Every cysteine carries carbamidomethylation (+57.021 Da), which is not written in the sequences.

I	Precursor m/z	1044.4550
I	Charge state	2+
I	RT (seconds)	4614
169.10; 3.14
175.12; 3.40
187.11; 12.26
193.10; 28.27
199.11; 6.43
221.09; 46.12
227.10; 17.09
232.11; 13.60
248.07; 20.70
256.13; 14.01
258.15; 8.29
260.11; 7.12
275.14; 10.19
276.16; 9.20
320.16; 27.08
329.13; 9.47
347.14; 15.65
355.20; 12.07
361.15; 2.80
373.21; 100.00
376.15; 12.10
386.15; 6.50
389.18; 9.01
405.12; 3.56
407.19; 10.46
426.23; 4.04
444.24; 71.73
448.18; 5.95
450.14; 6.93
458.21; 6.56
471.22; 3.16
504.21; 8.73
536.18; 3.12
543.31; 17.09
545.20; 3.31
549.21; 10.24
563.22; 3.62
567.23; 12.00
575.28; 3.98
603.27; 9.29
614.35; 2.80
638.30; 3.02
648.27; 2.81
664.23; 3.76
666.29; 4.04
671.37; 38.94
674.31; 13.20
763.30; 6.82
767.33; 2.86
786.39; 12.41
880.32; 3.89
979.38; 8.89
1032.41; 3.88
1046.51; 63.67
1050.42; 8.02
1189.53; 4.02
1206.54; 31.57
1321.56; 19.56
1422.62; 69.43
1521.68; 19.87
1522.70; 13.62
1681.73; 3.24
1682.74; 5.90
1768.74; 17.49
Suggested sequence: GYVSCVTDCPYDGAVAPEK
Match confidence: 99%
Modifications: only the fixed ones
Species: Ruegeria pomeroyi
Precursor neutral mass: 2086.895 Da
Order taken from the database: G1-Y2, P10-Y11, E18-K19
Peak labels: 169.10 (internal-AP), 187.11 (internal-VS), 193.10 (a2), 199.11 (internal-PE-CO), 221.09 (b2), 227.10 (internal-PE), 232.11 (internal-CV-CO), 248.07 (internal-SC), 258.15 (y2-H2O), 260.11 (internal-CV), 276.16 (y2), 320.16 (b3), 329.13 (internal-VSC-H2O), 347.14 (internal-VSC), 355.20 (y3-H2O), 361.15 (internal-CVT), 373.21 (y3), 376.15 (internal-PYD), 389.18 (b4-H2O), 407.19 (b4), 426.23 (y4-H2O), 444.24 (y4), 504.21 (internal-PYDGA), 536.18 (internal-DCPY), 543.31 (y5), 549.21 (b5-H2O), 567.23 (b5), 603.27 (internal-PYDGAV), 614.35 (y6), 638.30 (a6), 648.27 (b6-H2O), 666.29 (b6), 671.37 (y7), 767.33 (b7), 786.39 (y8), 1046.51 (y10), 1189.53 (y11-NH3), 1206.54 (y11), 1321.56 (y12), 1422.62 (y13), 1521.68 (y14), 1681.73 (y15), 1682.74 (y15 13C), 1768.74 (y16)

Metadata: Species listed for the study: Alteromonas macleodii and Ruegeria pomeroyi DSS-3. Sample conditions: strain: DSS-3; material: cells; medium: acetate. Protein digestion was performed with trypsin. MS instrument: Orbitrap Fusion.